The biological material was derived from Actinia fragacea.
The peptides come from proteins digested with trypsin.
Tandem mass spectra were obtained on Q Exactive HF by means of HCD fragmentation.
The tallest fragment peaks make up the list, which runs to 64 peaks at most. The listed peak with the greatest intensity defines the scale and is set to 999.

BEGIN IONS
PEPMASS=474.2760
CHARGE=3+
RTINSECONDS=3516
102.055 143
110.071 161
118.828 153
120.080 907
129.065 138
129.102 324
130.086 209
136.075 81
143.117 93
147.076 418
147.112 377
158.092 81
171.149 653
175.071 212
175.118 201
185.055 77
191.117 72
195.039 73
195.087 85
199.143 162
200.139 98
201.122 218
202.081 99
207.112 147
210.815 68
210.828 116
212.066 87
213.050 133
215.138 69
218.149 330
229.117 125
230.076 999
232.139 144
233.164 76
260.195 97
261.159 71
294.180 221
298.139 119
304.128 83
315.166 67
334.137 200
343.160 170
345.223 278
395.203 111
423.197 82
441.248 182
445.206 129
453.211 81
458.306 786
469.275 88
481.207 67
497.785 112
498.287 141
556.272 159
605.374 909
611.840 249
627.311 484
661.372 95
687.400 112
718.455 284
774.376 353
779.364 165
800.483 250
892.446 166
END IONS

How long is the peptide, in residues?
Number of residues: 13.

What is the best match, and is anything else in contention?
#1 VVDLGHLENLIAK, confident, 99%

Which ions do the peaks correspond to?
y1 = 147.112, y2 = 218.149, y6 = 687.400, y7 = 800.483, y8++ = 469.275, y9++ = 497.785, y11++ = 611.840, y12++ = 661.372, b2 = 199.143, y1-H2O = 129.102, y1-NH3 = 130.086, y2-H2O = 200.139, y2-NH3 = 201.122, a2 = 171.149, internal DLGH = 423.197, imm. E = 102.055, imm. H = 110.071, y9++ isotope = 498.287

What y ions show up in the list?
y1, y2, y6, y7, y8, y9, y11 and y12.

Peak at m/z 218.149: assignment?
For m/z 218.149, the assignment is y2: the last 2 residues (AK), charge 1+.